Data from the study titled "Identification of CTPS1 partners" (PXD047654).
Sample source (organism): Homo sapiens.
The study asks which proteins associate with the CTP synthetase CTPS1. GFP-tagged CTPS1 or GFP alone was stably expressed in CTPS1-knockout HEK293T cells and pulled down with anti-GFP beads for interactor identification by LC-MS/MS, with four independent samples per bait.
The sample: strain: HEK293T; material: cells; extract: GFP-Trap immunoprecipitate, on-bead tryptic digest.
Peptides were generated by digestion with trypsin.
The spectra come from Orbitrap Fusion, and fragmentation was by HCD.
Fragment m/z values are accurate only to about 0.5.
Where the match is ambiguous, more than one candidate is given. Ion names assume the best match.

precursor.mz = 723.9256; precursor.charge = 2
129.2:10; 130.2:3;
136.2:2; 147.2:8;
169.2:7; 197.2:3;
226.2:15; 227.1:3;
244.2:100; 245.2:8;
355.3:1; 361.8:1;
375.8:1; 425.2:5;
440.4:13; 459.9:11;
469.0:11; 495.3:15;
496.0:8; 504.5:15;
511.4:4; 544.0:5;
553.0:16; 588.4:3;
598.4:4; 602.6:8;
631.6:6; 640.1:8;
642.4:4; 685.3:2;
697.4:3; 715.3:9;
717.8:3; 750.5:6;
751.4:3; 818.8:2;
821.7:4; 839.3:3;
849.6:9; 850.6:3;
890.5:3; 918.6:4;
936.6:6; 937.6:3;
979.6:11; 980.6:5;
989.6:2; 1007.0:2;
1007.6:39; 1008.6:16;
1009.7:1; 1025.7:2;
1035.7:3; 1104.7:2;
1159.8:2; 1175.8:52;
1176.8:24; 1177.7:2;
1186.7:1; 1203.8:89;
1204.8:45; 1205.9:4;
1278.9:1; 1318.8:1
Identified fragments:
147.2,y_1+
244.2,y_2+
440.4,y_4+
511.4,y_5+
598.4,y_6+
697.4,y_7+
1025.7,y_11+
1278.9,y_13+
640.1,y_13++
169.2,b_2+
750.5,b_8+
849.6,b_9+
936.6,b_10+
469.0,b_10++
1007.6,b_11+
1104.7,b_12+
553.0,b_12++
1203.8,b_13+
129.2,y_1-H2O+
226.2,y_2-H2O+
918.6,b_10-H2O+
459.9,b_10-H2O++
989.6,b_11-H2O+
495.3,b_11-H2O++
979.6,a_11+
1175.8,a_13+
504.5,b_11++ or y_11-H2O++
715.3,parent-H2O++
751.4,b_8+ 13C
937.6,b_10+ 13C
1204.8,b_13+ 13C
Proposed sequence: PAPRGTGIVSAPVPK (99%)
Mods: none | Formula: C65H111N19O18 | Theoretical neutral mass: 1445.8354 Da | Share of listed intensity explained: 79% | Cleavages seen: 9 of 14 | Protein: Small ribosomal subunit protein uS5 (RPS2, P15880) | Organism: Homo sapiens